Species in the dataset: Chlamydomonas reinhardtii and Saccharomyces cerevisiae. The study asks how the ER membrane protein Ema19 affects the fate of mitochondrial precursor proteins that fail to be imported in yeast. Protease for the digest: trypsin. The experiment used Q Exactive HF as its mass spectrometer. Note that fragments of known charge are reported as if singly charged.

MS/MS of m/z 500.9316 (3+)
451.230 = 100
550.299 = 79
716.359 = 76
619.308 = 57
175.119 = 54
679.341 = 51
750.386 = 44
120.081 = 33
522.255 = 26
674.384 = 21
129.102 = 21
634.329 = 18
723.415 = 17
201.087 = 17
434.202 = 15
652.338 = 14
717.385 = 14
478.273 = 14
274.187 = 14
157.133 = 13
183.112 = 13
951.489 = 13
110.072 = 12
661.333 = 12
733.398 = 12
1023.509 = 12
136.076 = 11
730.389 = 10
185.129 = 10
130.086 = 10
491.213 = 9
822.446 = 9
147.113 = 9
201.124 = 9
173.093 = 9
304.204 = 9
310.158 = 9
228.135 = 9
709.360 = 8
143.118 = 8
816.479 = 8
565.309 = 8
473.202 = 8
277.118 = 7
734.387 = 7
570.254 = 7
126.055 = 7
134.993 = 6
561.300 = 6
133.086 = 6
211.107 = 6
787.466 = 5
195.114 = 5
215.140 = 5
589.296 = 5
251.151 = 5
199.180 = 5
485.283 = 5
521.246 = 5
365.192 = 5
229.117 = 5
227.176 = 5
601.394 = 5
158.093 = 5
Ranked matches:
1. INLHSSVAEVFER (0.99)
Mods: none; Molecular formula: C66H105N19O21; Theoretical neutral mass: 1499.7732 Da; Precursor error: -0.2 ppm; Share of listed intensity explained: 52%; Bond coverage: 8 of 12; Organism: Saccharomyces cerevisiae; Neutral mass: 1499.773 Da
Annotated peaks:
451.230 = 100 y3
550.299 = 79 y4
716.359 = 76 ?
619.308 = 57 ?
175.119 = 54 y1
679.341 = 51 y5
750.386 = 44 ?
120.081 = 33 imm F
522.255 = 26 ?
674.384 = 21 ?
129.102 = 21 ?
634.329 = 18 b6-H2O
723.415 = 17 ?
201.087 = 17 int(AE)
434.202 = 15 y3-NH3
652.338 = 14 b6
717.385 = 14 ?
478.273 = 14 b4
274.187 = 14 ?
157.133 = 13 ?
183.112 = 13 ?
951.489 = 13 b9
110.072 = 12 imm H
661.333 = 12 y5-H2O
733.398 = 12 b7-H2O
1023.509 = 12 y9
136.076 = 11 ?
730.389 = 10 ?
185.129 = 10 ?
130.086 = 10 ?
491.213 = 9 ?
822.446 = 9 b8
147.113 = 9 ?
201.124 = 9 int(EV-CO)
173.093 = 9 int(AE-CO)
304.204 = 9 ?
310.158 = 9 ?
228.135 = 9 b2
709.360 = 8 ?
143.118 = 8 ?
816.479 = 8 ?
565.309 = 8 b5
473.202 = 8 ?
277.118 = 7 int(FE)
734.387 = 7 b7-NH3
570.254 = 7 ?
126.055 = 7 ?
134.993 = 6 ?
561.300 = 6 ?
133.086 = 6 ?
211.107 = 6 b2-NH3
787.466 = 5 ?
195.114 = 5 ?
215.140 = 5 ?
589.296 = 5 ?
251.151 = 5 int(LH)
199.180 = 5 ?
485.283 = 5 ?
521.246 = 5 ?
365.192 = 5 int(NLH)
229.117 = 5 int(EV)
227.176 = 5 ?
601.394 = 5 ?
158.093 = 5 y1-NH3